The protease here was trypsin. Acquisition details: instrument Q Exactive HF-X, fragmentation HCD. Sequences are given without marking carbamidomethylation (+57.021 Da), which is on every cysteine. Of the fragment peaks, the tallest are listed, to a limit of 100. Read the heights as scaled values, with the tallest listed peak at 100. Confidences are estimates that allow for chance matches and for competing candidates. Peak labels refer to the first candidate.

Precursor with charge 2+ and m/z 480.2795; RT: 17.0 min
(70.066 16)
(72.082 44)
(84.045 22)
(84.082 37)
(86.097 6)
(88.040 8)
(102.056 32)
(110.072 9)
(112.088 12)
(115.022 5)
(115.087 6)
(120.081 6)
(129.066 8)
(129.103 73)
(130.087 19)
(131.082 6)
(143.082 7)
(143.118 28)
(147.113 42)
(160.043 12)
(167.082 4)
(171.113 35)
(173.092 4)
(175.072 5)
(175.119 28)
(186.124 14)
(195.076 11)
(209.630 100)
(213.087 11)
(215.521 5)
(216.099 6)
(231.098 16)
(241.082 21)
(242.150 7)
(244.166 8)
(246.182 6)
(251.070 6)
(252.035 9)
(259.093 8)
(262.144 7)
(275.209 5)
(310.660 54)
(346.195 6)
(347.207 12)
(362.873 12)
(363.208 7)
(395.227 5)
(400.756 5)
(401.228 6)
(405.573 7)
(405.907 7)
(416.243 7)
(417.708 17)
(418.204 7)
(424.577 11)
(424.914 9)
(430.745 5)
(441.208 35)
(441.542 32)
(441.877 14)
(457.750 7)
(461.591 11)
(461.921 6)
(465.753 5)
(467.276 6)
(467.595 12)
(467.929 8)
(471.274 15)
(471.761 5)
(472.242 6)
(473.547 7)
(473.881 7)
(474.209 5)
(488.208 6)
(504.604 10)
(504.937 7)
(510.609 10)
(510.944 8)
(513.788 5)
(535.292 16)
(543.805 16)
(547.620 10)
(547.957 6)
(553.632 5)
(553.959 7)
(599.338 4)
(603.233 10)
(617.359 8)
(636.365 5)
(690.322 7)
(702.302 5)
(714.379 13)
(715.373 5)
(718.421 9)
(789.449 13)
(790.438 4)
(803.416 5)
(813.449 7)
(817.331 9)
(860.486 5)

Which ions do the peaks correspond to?
72.082 -> imm(V), 84.045 -> imm(E-H2O), 84.082 -> imm(K-NH3), 102.056 -> imm(E), 129.103 -> y1-H2O, 130.087 -> y1-NH3, 143.118 -> a2, 147.113 -> y1, 171.113 -> b2, 242.150 -> b3, 275.209 -> y2, 395.227 -> y8++, 430.745 -> y9++, 471.274 -> prec-H2O++, 617.359 -> y6, 789.449 -> y8, 813.449 -> b9, 860.486 -> y9

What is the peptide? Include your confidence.
VAATAEAAKK
ID confidence: 0.99
Not ruled out: none in contention

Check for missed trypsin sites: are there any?
1 missed: after K9.

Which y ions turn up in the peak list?
y1, y2, y6, y8 and y9.

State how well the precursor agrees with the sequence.
Compared with the calculated m/z (480.2796), the error amounts to -0.3 ppm.